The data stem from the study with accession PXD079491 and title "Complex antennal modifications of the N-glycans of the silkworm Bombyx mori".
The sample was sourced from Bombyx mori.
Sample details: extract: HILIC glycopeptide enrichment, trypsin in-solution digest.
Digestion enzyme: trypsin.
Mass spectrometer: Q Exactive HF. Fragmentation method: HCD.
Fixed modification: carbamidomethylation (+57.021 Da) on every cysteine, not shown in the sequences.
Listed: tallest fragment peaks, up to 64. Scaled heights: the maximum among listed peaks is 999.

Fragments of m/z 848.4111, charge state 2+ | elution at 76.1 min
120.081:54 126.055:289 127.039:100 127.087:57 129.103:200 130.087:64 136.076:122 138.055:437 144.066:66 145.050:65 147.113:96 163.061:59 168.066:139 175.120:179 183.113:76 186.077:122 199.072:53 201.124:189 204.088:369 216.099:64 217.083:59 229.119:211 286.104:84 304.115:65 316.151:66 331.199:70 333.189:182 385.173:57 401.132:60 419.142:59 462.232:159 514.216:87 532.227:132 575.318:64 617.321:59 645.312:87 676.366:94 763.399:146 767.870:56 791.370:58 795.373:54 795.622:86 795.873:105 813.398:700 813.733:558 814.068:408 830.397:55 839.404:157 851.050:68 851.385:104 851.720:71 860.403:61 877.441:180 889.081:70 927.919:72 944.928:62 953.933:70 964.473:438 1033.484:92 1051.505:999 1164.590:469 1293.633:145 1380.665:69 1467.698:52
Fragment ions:
- 175.12: y_1 +R
- 333.19: y_3 +GT
- 462.23: y_4 +E
- 575.32: y_5 +I
- 676.37: y_6 +T
- 763.40: y_7 +S
- 877.44: y_8 +N
- 964.47: y_9 +S
- 1051.51: y_10 +S
- 1164.59: y_11 +L
- 1293.63: y_12 +E
- 1380.67: y_13 +S
- 1467.70: y_14 +S
- 229.12: b_2 +LD
- 316.15: b_3 +S
- 532.23: b_5 +SE
- 645.31: b_6 +L
- 385.17: b_4-H2O
- 514.22: b_5-H2O
- 201.12: a_2
- 617.32: a_6
- 839.40: precursor-H2O^2+
- 199.07: int. SE-H2O
- 217.08: int. SE
- 286.10: int. SSE-H2O
- 304.12: int. SSE
- 419.14: int. DSSE
Likeliest peptide: LDSSELSSNSTIEGTR, firm
Elemental formula: C67H114N20O31; Mass error: +6.9 ppm; Bonds covered: 13 of 15; Neutral mass: 1694.808 Da; Stretches of unproven order: L1-D2, G14-T15